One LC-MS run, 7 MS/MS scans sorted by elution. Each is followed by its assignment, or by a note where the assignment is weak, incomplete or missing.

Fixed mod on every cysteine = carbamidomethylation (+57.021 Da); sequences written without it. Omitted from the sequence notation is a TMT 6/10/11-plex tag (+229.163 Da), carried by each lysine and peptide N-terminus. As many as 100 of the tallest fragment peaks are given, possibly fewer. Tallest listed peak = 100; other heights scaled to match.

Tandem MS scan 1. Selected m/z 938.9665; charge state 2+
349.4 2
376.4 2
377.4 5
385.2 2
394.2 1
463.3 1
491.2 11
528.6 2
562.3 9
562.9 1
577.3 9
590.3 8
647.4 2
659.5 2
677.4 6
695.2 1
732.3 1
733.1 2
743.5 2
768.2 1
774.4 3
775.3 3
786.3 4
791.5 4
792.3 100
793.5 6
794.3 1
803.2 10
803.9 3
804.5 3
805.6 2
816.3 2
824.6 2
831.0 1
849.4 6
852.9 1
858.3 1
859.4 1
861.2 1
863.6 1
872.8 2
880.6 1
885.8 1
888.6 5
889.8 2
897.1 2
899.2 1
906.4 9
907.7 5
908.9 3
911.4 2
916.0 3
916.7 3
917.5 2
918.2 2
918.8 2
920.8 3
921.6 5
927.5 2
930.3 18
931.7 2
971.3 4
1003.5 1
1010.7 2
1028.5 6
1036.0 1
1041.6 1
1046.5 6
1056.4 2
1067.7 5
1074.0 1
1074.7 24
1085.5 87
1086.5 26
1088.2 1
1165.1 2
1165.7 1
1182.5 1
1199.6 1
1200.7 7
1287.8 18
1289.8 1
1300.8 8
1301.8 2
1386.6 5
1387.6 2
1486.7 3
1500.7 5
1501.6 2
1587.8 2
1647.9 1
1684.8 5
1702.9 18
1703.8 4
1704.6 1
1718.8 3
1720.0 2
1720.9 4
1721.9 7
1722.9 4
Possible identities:
* FNVSN(+0.98)GGPAPESVTDR	almost certain, 99%
Assigned peaks:
577.3 y5
803.2 y7
971.3 y9
1028.5 y10
1085.5 y11
1200.7 y12
1287.8 y13
1386.6 y14
1500.7 y15
377.4 b1
491.2 b2
590.3 b3
677.4 b4
792.3 b5
849.4 b6
906.4 b7
1074.7 b9
1300.8 b11
1486.7 b13
1587.8 b14
1702.9 b15
786.3 y7-NH3
1067.7 y11-H2O
774.4 b5-H2O
775.3 b5-NH3
888.6 b7-H2O
1056.4 b9-H2O
1684.8 b15-H2O
349.4 a1
562.3 a3
1046.5 a9
930.3 p-H2O++
793.5 b5 isotope
889.8 b7-H2O isotope
1086.5 y11 isotope
1301.8 b11 isotope
1501.6 y15 isotope
1703.8 b15 isotope

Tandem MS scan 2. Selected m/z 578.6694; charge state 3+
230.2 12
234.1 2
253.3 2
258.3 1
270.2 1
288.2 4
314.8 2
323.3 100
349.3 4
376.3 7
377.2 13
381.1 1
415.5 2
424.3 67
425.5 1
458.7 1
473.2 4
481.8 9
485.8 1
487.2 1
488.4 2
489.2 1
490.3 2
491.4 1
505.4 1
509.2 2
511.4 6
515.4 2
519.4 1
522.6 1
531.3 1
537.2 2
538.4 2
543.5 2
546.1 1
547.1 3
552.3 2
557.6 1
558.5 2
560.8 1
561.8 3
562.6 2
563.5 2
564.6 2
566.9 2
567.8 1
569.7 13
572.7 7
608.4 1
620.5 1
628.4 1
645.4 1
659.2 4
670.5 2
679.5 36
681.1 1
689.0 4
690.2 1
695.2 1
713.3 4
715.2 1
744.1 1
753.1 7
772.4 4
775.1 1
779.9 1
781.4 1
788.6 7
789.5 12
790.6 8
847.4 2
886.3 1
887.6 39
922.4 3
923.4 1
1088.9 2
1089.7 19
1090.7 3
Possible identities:
* FPGQLN(+0.98)SDLRK	almost certain, 99%
Assigned peaks:
376.3 y1
323.3 y3++
424.3 y5++
481.8 y6++
679.5 y10++
377.2 b1
659.2 b4
772.4 b5
887.6 b6
1089.7 b8
515.4 y2-NH3
349.3 a1
572.7 p-H2O+++
1090.7 b8 isotope

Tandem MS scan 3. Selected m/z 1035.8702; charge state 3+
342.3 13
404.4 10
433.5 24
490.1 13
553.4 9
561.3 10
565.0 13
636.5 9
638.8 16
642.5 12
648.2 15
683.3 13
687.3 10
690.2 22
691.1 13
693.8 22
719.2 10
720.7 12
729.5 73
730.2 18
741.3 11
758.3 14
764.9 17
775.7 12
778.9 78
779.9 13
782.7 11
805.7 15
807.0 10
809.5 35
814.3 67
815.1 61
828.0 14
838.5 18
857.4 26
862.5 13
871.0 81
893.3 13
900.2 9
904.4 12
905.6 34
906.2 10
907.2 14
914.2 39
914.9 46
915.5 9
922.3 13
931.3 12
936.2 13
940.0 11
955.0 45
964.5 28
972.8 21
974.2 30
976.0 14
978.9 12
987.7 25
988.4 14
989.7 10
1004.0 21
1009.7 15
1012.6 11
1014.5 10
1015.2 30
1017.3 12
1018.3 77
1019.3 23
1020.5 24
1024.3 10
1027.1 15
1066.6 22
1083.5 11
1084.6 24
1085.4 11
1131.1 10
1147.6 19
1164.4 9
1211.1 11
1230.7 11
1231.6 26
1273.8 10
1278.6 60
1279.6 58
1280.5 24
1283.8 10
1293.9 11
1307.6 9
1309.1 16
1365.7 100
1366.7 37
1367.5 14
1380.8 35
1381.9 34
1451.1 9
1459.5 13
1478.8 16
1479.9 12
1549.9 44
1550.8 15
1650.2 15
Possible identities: unassigned

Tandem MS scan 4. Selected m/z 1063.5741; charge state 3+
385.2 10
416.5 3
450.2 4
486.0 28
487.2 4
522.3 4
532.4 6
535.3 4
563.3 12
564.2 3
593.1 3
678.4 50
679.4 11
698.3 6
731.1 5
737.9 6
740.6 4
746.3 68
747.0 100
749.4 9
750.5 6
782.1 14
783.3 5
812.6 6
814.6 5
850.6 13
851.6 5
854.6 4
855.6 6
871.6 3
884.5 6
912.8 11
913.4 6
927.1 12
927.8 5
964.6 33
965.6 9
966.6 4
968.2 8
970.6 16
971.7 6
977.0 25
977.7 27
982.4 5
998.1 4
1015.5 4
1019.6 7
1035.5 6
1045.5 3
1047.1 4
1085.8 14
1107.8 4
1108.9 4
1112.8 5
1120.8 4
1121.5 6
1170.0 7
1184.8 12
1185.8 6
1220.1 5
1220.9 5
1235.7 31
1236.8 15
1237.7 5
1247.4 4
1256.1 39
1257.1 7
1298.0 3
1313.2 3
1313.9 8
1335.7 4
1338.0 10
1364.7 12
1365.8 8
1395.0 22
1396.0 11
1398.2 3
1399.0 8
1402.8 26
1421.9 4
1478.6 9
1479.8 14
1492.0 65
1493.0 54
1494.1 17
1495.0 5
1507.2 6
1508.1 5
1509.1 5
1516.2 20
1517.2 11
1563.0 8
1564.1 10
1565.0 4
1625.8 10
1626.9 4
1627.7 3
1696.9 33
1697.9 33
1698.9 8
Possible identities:
* YGIDATNVGDEGGFAPPIVDVKEPLR via the M+1 peak	almost certain, 99%
Assigned peaks:
385.2 y3
871.6 y5
970.6 y6
486.0 y6++
1085.8 y7
1184.8 y8
1298.0 y9
1395.0 y10
1492.0 y11
1563.0 y12
782.1 y12++
855.6 y13++
912.8 y15++
977.0 y16++
1112.8 y19++
1170.0 y20++
1256.1 y22++
450.2 b2
563.3 b3
678.4 b4
749.4 b5
850.6 b6
964.6 b7
1120.8 b9
1235.7 b10
1364.7 b11
1421.9 b12
1478.6 b13
1625.8 b14
1696.9 b15
1338.0 b22++
968.2 y16-H2O++
564.2 b3 isotope
679.4 b4 isotope
851.6 b6 isotope
965.6 b7 isotope
971.7 y6 isotope
1185.8 y8 isotope
1236.8 b10 isotope
1365.8 b11 isotope
1396.0 y10 isotope
1493.0 y11 isotope
1564.1 y12 isotope
1626.9 b14 isotope
1697.9 b15 isotope

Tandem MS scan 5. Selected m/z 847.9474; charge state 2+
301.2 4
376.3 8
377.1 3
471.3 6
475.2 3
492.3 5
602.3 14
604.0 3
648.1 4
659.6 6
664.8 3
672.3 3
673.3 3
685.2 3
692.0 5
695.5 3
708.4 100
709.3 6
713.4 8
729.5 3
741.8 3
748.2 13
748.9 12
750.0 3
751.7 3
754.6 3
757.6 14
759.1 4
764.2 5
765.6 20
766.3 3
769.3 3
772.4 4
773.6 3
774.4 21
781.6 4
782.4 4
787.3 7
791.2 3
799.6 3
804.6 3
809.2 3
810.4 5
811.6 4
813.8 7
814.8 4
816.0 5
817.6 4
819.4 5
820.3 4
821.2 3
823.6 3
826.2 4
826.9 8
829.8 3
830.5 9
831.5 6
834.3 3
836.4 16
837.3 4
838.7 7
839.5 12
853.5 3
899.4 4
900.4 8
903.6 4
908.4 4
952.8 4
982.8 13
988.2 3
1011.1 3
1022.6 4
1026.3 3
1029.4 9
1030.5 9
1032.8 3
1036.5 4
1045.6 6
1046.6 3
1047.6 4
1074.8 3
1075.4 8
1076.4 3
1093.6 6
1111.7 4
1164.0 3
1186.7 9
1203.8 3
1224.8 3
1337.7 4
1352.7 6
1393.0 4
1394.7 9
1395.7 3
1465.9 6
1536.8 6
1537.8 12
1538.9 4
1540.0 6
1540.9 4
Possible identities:
* AGPFGQIFRPDNF	almost certain, 99%
Assigned peaks:
492.3 y4
648.1 y5
908.4 y7
1036.5 y8
1093.6 y9
1337.7 y11
1394.7 y12
301.2 b1
602.3 b4
787.3 b6
900.4 b7
1047.6 b8
708.4 b11++
765.6 b12++
475.2 y4-NH3
1075.4 y9-H2O
769.3 b6-H2O
1029.4 b8-H2O
1186.7 b9-NH3
1395.7 y12 isotope

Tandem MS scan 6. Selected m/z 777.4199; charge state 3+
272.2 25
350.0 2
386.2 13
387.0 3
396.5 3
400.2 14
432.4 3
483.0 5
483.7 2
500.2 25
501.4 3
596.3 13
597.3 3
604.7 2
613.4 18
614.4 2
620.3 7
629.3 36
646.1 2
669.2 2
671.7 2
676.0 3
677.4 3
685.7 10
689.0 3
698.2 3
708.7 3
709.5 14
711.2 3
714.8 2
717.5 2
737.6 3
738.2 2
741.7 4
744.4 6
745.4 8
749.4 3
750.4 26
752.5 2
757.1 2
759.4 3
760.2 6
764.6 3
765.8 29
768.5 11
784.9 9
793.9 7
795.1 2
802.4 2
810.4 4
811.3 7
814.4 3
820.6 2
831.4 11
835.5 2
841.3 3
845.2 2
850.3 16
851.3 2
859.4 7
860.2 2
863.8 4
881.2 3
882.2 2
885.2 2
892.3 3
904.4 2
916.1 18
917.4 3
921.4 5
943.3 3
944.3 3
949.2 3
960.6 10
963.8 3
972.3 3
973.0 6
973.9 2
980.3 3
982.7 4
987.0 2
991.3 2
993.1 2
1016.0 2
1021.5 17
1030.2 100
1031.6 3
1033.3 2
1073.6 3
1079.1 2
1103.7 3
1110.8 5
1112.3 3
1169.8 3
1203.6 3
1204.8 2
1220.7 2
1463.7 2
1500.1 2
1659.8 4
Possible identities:
* GIPVITATQM(+15.99)LESMINNPR	almost certain, 99%
Assigned peaks:
272.2 y2
386.2 y3
500.2 y4
613.4 y5
744.4 y6
831.4 y7
960.6 y8
1073.6 y9
1220.7 y10
917.4 y16++
400.2 b2
709.5 b5
982.7 b8
1110.8 b9
629.3 b10++
685.7 b11++
750.4 b12++
793.9 b13++
916.1 b15++
973.0 b16++
1030.2 b17++
814.4 y7-NH3
1203.6 y10-NH3
784.9 b13-H2O++
850.3 b14-H2O++
596.3 y5-NH3 or b4
1021.5 b17-H2O++ or b17-NH3++
614.4 y5 isotope
1204.8 y10-NH3 isotope

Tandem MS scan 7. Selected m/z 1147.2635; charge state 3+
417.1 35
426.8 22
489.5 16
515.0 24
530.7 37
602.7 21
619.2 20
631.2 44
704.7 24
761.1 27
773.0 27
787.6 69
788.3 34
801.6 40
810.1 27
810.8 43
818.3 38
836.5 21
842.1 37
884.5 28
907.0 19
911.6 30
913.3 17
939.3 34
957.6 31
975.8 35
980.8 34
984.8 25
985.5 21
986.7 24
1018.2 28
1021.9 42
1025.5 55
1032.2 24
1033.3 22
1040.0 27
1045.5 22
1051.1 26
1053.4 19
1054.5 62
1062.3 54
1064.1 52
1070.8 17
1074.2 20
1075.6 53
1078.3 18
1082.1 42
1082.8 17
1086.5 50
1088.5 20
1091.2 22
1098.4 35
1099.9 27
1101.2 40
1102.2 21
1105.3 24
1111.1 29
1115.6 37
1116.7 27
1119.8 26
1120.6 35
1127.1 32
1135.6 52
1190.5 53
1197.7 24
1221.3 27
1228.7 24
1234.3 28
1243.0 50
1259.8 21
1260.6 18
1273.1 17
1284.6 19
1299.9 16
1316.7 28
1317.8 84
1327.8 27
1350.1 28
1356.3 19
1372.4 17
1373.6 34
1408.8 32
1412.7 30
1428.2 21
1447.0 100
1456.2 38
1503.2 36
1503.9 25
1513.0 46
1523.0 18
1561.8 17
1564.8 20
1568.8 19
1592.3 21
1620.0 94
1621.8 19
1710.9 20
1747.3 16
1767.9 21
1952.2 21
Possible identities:
* LADN(+0.98)CTGLQGFLVFNSVGGGTGSGLGSLLLER	more likely than not, 65%
* LADNCTGLQ(+0.98)GFLVFNSVGGGTGSGLGSLLLER	less likely, 10%
Assigned peaks (top candidate):
417.1 y3
530.7 y4
787.6 y7
957.6 y9
1259.8 y13
1316.7 y14
1373.6 y15
1075.6 b8
1620.0 b13
984.8 b16++
1568.8 b30++
1299.9 y14-NH3
975.8 b16-H2O++
1447.0 b28-H2O++
1456.2 b28++ or y29++

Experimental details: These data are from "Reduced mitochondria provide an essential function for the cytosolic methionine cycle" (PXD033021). The biological source of the sample is Paratrimastix pyriformis. The protease here was trypsin. Instrument used: Orbitrap Fusion. Fragmentation used: CID. Fragments were measured at unit resolution, so match them within 0.5 m/z.